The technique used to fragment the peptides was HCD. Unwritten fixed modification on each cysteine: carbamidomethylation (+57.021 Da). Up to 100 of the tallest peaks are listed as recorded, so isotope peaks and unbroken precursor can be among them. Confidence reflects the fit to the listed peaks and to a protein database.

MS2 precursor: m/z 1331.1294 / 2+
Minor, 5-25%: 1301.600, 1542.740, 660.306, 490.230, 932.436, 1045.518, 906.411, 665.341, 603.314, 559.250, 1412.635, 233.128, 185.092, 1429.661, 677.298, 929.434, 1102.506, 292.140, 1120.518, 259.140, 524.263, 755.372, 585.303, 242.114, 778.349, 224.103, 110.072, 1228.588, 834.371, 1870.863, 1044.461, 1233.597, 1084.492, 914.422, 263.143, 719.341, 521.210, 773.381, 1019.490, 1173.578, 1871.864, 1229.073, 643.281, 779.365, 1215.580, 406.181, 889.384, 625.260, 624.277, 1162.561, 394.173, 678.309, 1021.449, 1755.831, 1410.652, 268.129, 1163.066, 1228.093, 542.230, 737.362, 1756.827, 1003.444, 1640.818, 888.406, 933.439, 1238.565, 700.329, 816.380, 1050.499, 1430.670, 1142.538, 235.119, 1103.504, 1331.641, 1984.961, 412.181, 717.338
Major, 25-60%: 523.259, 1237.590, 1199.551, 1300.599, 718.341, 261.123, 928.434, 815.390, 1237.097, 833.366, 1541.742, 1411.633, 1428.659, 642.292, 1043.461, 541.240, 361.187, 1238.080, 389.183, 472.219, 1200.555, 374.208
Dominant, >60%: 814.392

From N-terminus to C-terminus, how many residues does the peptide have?
Residue count: 25.

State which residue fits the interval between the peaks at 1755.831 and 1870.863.
The gap amounts to 115.032; the matching residue is aspartate (D) at residue mass 115.027.

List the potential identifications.
STPSGFTLDDVIQTGVDNPGHPYIM, probability 0.99

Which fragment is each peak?
110.072 [Imm-H], 185.092 [int(PS)], 224.103 [int(PSG-H2O)], 233.128 [int(PY-CO)], 235.119 [int(HP)], 242.114 [int(PSG)], 261.123 [int(PY)], 263.143 [y2], 268.129 [b3-H2O], 292.140 [int(PGH)], 374.208 [int(PYI)], 389.183 [int(PSGF)], 406.181 [int(NPGH)], 412.181 [b5-H2O], 490.230 [int(PSGFT)], 523.259 [y4], 524.263 [y4+i], 559.250 [b6-H2O], 603.314 [int(PSGFTL)], 642.292 [y12-NH3²⁺], 665.341 [int(PGHPYI)], 717.338 [y6], 773.381 [b8-H2O], 814.392 [y7], 815.390 [y7+i], 888.406 [b9-H2O], 906.411 [b9], 928.434 [y8], 929.434 [y8+i], 1003.444 [b10-H2O], 1021.449 [b10], 1043.461 [y9], 1044.461 [y9+i], 1102.506 [b11-H2O], 1103.504 [b11-H2O+i], 1120.518 [b11], 1142.538 [y10], 1199.551 [y11], 1200.555 [y11+i], 1215.580 [b12-H2O], 1228.093 [y23-H2O²⁺], 1228.588 [y23-H2O²⁺+i], 1233.597 [b12], 1237.097 [y23²⁺], 1237.590 [y23²⁺+i], 1300.599 [y12], 1301.600 [y12+i], 1410.652 [y13-H2O], 1411.633 [y13-NH3], 1412.635 [y13-NH3+i], 1428.659 [y13], 1429.661 [y13+i], 1430.670 [y13+2i], 1541.742 [y14], 1542.740 [y14+i], 1640.818 [y15], 1755.831 [y16], 1756.827 [y16+i], 1870.863 [y17], 1871.864 [y17+i]